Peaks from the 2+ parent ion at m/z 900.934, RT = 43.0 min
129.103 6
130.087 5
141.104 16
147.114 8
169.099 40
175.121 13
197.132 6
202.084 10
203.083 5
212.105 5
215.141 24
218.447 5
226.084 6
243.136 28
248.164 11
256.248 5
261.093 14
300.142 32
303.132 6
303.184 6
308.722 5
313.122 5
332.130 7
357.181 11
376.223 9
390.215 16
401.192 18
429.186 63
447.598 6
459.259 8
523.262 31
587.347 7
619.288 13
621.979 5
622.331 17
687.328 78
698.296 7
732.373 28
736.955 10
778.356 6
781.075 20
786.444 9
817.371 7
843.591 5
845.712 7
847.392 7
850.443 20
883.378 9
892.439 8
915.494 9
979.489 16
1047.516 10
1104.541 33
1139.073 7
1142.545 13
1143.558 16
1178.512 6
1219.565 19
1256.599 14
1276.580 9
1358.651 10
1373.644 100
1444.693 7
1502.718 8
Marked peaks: y1 147.114 | y2 248.164 | y3 376.223 | y4 523.262 | y5 622.331 | y7 850.443 | y8 979.489 | y9 1142.545 | y10 1256.599 | y12 1444.693 | b2 243.136 | b3 357.181 | y1-H2O 129.103 | y1-NH3 130.087 | y4-CH4SO 459.259 | y7-CH4SO 786.444 | y8-CH4SO 915.494 | a2 215.141 | internal NST 303.132 | y9 iso1 1143.558
Match: LENSTNYEDLVM[Oxidation]QTK [0.99]
Molecular formula: C75H121N19O30S; Theoretical neutral mass: 1799.8247 Da; Matched intensity: 28%; Cleavages seen: 11 of 14; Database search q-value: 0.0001; Order not fixed by the main ion series: L1-E2, S4-T5, D9-L10

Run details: Proteolytic enzyme: trypsin. Instrument: Orbitrap Fusion, HCD.